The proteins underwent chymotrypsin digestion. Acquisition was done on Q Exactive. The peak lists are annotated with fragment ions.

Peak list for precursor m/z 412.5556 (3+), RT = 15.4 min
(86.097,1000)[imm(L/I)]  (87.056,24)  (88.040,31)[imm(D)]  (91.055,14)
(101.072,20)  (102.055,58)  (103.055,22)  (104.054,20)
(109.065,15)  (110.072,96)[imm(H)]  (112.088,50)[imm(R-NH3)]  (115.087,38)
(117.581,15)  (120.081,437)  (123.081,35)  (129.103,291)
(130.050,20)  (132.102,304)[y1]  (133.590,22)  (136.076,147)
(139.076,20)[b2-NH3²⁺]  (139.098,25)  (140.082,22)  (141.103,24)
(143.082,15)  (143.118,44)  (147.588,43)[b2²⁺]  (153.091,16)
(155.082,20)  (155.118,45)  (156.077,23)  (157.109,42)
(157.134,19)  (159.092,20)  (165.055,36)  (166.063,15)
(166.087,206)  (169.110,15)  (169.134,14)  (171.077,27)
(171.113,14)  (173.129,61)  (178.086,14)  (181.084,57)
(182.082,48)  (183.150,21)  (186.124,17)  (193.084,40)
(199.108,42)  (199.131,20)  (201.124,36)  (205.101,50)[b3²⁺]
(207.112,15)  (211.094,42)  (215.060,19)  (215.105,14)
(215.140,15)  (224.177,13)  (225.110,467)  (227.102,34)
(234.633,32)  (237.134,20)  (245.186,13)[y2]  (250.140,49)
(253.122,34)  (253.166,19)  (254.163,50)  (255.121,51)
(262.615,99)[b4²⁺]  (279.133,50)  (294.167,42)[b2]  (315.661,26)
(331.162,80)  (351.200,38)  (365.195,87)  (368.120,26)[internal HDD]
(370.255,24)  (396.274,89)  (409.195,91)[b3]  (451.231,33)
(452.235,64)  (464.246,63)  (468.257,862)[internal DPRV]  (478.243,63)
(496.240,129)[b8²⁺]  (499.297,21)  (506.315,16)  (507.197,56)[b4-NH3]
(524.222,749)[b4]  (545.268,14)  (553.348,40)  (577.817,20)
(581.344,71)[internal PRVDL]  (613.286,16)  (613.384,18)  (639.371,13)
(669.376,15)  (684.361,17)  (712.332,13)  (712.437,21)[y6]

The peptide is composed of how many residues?
The peptide is 10 residues long.

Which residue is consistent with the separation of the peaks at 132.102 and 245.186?
A difference of 113.084 is observed; it matches leucine or isoleucine (L/I), residue mass 113.084.

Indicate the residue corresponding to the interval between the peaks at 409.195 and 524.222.
A residue mass of 115.027, that of aspartate (D), matches the observed gap of 115.027.

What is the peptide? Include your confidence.
* RHDDPRVDLL (0.99)